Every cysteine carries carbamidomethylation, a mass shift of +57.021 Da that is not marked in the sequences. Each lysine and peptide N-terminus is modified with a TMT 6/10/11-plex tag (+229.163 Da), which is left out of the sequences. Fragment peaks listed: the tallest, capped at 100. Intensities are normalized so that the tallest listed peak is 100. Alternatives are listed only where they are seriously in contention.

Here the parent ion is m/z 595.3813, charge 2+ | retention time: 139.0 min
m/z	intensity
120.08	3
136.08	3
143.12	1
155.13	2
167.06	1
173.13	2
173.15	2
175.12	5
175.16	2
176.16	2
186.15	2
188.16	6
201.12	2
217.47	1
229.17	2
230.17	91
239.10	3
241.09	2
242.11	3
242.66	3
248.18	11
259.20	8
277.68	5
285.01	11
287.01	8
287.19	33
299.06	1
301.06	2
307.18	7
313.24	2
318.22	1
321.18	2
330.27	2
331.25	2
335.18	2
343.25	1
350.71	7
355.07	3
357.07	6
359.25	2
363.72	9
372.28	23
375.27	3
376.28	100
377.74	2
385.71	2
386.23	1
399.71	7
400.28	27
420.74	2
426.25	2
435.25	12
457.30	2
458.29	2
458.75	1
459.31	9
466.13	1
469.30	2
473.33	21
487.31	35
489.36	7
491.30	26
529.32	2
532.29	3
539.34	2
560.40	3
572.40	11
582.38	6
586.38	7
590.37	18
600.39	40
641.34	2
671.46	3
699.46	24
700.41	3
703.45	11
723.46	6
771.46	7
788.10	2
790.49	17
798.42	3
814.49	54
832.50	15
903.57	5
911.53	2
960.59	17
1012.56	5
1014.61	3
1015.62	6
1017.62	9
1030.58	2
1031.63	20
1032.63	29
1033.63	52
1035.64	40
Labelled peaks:
173.13,internal-LS-CO
201.12,internal-LS
230.17,whole tag
259.20,a1
287.19,b1
359.25,y1-NH3
372.28,a2
376.28,y1
400.28,b2
459.31,a3
469.30,b3-H2O
487.31,b3
491.30,y2
572.40,a4
582.38,b4-H2O
586.38,precursor-H2O++
590.37,y3
600.39,b4
671.46,a5
699.46,b5
703.45,y4
790.49,y5
814.49,b6
903.57,y6
Hits: {"GLSLVDK": "very high"}
Modifications: only the fixed ones; Intensity explained: 57%; Bonds covered: 6 of 6; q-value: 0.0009; Organism: Homo sapiens; Neutral mass: 1188.748 Da; Residues the ladder does not order: none

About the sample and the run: The sample was obtained from Homo sapiens. Digestion enzyme: trypsin. Instrument: Q Exactive (fragmentation by HCD).